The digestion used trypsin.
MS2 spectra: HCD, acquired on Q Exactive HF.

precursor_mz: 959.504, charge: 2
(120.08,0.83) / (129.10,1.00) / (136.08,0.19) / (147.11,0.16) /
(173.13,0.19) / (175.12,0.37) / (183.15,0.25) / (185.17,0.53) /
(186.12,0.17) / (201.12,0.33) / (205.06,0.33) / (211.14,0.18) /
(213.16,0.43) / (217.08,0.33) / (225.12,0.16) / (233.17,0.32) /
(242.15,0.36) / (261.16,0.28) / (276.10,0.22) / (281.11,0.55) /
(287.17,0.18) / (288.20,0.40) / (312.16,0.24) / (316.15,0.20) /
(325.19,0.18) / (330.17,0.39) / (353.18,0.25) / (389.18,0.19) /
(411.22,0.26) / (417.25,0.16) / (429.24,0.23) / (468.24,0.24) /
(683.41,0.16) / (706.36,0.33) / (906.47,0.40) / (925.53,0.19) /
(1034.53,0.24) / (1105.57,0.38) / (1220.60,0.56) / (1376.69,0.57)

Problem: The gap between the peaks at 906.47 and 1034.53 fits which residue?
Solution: For a gap of 128.06, the match is glutamine (Q), with residue mass 128.06.

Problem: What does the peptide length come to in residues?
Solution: Residue count: 18.

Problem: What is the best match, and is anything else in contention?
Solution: VLSELGVDAQSLSAMEIR
Probability: 99%

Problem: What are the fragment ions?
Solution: 175.12 y1, 185.17 a2, 213.16 b2, 288.20 y2, 312.16 LSE-H2O internal, 330.17 LSE internal, 411.22 b4-H2O, 417.25 y3, 429.24 b4, 706.36 y6, 906.47 y8, 1034.53 y9, 1105.57 y10, 1220.60 y11, 1376.69 y13

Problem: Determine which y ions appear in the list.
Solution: y1, y2, y3, y6, y8, y9, y10, y11 and y13.